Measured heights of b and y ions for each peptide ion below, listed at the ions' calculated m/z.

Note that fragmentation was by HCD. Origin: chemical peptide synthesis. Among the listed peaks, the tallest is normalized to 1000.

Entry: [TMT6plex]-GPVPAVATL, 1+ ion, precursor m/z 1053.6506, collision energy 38
233.15 40 = y2
287.19 480 = b1
384.24 300 = b2
483.31 1000 = b3
571.34 50 = y6
580.37 60 = b4
651.40 460 = b5
750.47 190 = b6
821.51 90 = b7
922.56 20 = b8

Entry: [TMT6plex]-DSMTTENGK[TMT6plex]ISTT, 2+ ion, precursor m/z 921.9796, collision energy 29
221.11 11 = y2
345.20 478 = b1
432.23 207 = b2
563.27 228 = b3
664.32 174 = b4
711.87 978 = b9++
765.37 98 = b5
768.41 1000 = b10++
778.49 54 = y5
811.93 609 = b11++
835.51 152 = y6
862.45 652 = b12++
894.41 207 = b6
949.55 217 = y7
1008.45 120 = b7
1065.47 43 = b8
1078.59 109 = y8
1179.64 130 = y9
1280.69 120 = y10
1411.73 54 = y11
1498.76 152 = y12

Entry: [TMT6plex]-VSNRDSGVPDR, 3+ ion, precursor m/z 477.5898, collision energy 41
175.12 1000 = y1
194.10 20 = y3++
290.15 30 = y2
329.24 140 = b1
343.71 40 = b4++
387.20 280 = y3
401.22 110 = b5++
416.27 110 = b2
444.74 20 = b6++
473.25 220 = b7++
486.27 40 = y4
522.79 110 = b8++
530.31 70 = b3
543.29 150 = y5
551.77 50 = y10++
628.83 160 = b10++
630.32 230 = y6
745.35 110 = y7
945.50 30 = b7
1102.52 40 = y10

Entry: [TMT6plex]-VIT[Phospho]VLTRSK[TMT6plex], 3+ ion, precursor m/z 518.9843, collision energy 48
310.21 80 = y3++
329.24 1000 = b1
360.73 80 = y4++
376.28 390 = y1
417.27 70 = y5++
442.32 480 = b2
463.31 890 = y2
466.81 60 = y6++
619.41 20 = y3
720.46 40 = y4
833.54 50 = y5
932.61 20 = y6

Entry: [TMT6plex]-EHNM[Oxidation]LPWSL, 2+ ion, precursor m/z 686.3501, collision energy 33
132.10 20 = y1
219.13 70 = y2
359.21 40 = b1
379.18 1000 = b4++
405.21 70 = y3
435.72 940 = b5++
484.25 310 = b6++
496.27 110 = b2
502.27 500 = y4
577.29 90 = b7++
610.31 120 = b3
615.35 40 = y5
620.80 120 = b8++
757.35 340 = b4
870.43 860 = b5
1153.57 20 = b7

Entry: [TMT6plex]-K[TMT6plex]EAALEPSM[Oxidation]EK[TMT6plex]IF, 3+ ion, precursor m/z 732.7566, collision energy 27
279.17 10 = y2
294.22 10 = b1++
358.74 60 = b2++
394.26 60 = b3++
429.78 150 = b4++
486.32 240 = b5++
548.80 250 = y7++
550.84 1000 = b6++
599.37 60 = b7++
636.43 50 = y3
642.88 50 = b8++
716.40 20 = b9++
765.47 40 = y4
780.92 20 = b10++
858.54 30 = b4
912.51 10 = y5
971.63 50 = b5
999.54 30 = y6
1096.59 140 = y7
1100.67 170 = b6
1225.63 20 = y8

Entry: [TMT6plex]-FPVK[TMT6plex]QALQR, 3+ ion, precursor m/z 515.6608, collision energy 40
175.12 510 = y1
303.18 60 = y2
377.24 550 = b1
416.26 50 = y3
465.81 330 = b4++
474.29 30 = b2
486.81 70 = y6++
487.30 100 = y4
529.84 390 = b5++
536.35 40 = y7++
565.36 440 = b6++
573.36 70 = b3
584.87 1000 = y8++
615.36 90 = y5
621.90 150 = b7++
685.93 110 = b8++
972.62 50 = y6
1058.68 10 = b5
1071.68 20 = y7
1168.74 90 = y8

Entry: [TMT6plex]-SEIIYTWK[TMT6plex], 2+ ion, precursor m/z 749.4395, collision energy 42
317.20 220 = b1
376.28 360 = y1
446.24 1000 = b2
559.33 640 = b3
562.36 240 = y2
663.40 160 = y3
672.41 350 = b4
826.47 140 = y4
835.48 120 = b5
936.52 50 = b6
939.55 50 = y5
1052.63 10 = y6

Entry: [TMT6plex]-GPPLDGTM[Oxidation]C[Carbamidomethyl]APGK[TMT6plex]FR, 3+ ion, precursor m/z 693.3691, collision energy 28
175.12 160 = y1
287.19 450 = b1
322.19 30 = y2
340.23 10 = y3++
384.24 80 = b2
417.26 350 = y5++
452.78 150 = y6++
532.80 130 = y7++
594.38 160 = b4
606.31 50 = y8++
656.84 20 = y9++
685.35 1000 = y10++
709.41 870 = b5
742.86 50 = y11++
766.43 90 = b6
833.52 250 = y5
847.93 40 = y13++
867.48 70 = b7
878.96 20 = b13++
896.46 140 = y14++
904.56 50 = y6
952.49 60 = b14++
1014.51 30 = b8
1064.59 40 = y7
1245.58 20 = b10

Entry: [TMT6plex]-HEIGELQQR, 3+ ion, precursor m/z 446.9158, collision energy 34
175.12 160 = y1
184.12 110 = b1++
248.64 330 = b2++
272.66 30 = y4++
303.18 140 = y2
305.18 90 = b3++
333.69 190 = b4++
367.23 720 = b1
398.21 100 = b5++
431.24 350 = y3
454.76 20 = b6++
496.27 1000 = b2
544.32 420 = y4
609.36 100 = b3
666.38 130 = b4
673.36 150 = y5
730.38 860 = y6
795.42 130 = b5
843.47 80 = y7

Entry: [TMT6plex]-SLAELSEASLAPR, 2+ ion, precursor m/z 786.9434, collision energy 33
175.12 211 = y1
272.17 556 = y2
317.20 1000 = b1
343.21 256 = y3
430.29 844 = b2
456.29 111 = y4
501.32 678 = b3
543.32 144 = y5
614.36 900 = y6
630.37 978 = b4
743.45 689 = b5
830.44 656 = y8
943.52 522 = y9
959.52 378 = b7
1030.56 189 = b8
1072.56 322 = y10
1117.59 333 = b9
1143.60 511 = y11
1230.68 111 = b10
1256.68 322 = y12
1301.71 289 = b11
1398.77 56 = b12

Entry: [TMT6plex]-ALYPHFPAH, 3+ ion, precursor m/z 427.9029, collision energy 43
156.08 800 = y1
227.11 170 = y2
236.12 20 = y4++
301.21 730 = b1
304.65 20 = y5++
324.17 200 = y3
406.24 20 = b5++
414.29 1000 = b2
471.24 50 = y4
577.35 900 = b3
674.41 20 = b4
811.47 10 = b5

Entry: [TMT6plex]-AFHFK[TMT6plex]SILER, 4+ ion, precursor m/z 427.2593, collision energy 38
175.12 340 = y1
293.17 270 = b3++
301.21 500 = b1
304.16 50 = y2
363.89 100 = b5+++
392.90 90 = b6+++
417.25 180 = y3
448.28 1000 = b2
487.81 410 = y6++
530.33 90 = y4
561.35 500 = y7++
585.33 290 = b3
588.85 20 = b6++
617.36 240 = y5
629.88 50 = y8++

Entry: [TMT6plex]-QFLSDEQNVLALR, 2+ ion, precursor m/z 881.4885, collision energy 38
175.12 590 = y1
288.20 80 = y2
358.23 1000 = b1
359.24 180 = y3
472.32 130 = y4
505.30 580 = b2
571.39 80 = y5
618.38 410 = b3
685.44 70 = y6
705.41 170 = b4
813.49 210 = y7
820.44 450 = b5
942.54 560 = y8
949.48 190 = b6
1057.56 90 = y9
1077.54 120 = b7
1144.60 260 = y10
1191.58 210 = b8
1257.68 190 = y11
1290.65 90 = b9
1403.74 40 = b10
1404.75 260 = y12
1474.77 30 = b11
1587.86 40 = b12